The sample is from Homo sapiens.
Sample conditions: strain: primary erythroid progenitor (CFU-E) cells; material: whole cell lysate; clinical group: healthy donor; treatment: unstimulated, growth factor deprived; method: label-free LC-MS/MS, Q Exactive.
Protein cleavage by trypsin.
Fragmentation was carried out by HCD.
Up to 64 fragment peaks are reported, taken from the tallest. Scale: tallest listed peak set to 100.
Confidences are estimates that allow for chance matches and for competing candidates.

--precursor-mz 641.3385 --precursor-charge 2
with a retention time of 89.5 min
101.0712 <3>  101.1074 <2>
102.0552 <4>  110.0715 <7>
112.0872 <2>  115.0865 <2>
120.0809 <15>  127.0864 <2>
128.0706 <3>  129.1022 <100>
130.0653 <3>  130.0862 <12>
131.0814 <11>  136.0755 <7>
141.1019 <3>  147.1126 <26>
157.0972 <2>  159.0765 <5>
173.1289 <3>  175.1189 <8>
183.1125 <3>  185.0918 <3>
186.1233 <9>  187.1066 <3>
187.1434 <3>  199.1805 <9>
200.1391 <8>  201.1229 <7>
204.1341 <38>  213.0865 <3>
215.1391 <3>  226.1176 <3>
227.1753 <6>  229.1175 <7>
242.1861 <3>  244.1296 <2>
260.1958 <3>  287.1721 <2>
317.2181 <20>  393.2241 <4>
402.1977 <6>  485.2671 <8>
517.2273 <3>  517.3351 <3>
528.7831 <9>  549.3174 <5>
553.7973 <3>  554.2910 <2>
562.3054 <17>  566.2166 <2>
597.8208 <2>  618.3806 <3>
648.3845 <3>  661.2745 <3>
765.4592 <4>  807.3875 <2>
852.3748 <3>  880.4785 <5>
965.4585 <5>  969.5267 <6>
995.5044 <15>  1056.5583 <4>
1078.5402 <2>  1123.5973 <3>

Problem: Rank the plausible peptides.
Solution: SAKDDFTSIIGK
Certainty: 0.99

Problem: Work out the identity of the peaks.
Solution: imm K = 101.1074; imm F = 120.0809; y1-H2O = 129.1022; y1-NH3 = 130.0862; a2 = 131.0814; y1 = 147.1126; b2 = 159.0765; SI-CO internal = 173.1289; SI-H2O internal = 183.1125; y2-H2O = 186.1233; y2-NH3 = 187.1066; II-CO internal = 199.1805; AK internal = 200.1391; SI internal = 201.1229; y2 = 204.1341; II internal = 227.1753; KD internal = 244.1296; b3 = 287.1721; y3 = 317.2181; b4 = 402.1977; b5 = 517.2273; y5 = 517.3351; y10(2+) = 562.3054; y11(2+) = 597.8208; y6 = 618.3806; b8 = 852.3748; y8 = 880.4785; b9 = 965.4585; y9 = 995.5044; b10 = 1078.5402; y10 = 1123.5973

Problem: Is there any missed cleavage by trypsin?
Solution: The missed-cleavage count is 1, with no cut after K3.

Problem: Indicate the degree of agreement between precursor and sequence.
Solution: +0.9 ppm, based on a calculated m/z of 641.3379.

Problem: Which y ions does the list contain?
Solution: y1, y2, y3, y5, y6, y8, y9, y10 and y11.

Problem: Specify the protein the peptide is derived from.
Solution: NBAS subunit of NRZ tethering complex (NBAS, A2RRP1), residues 113 to 124.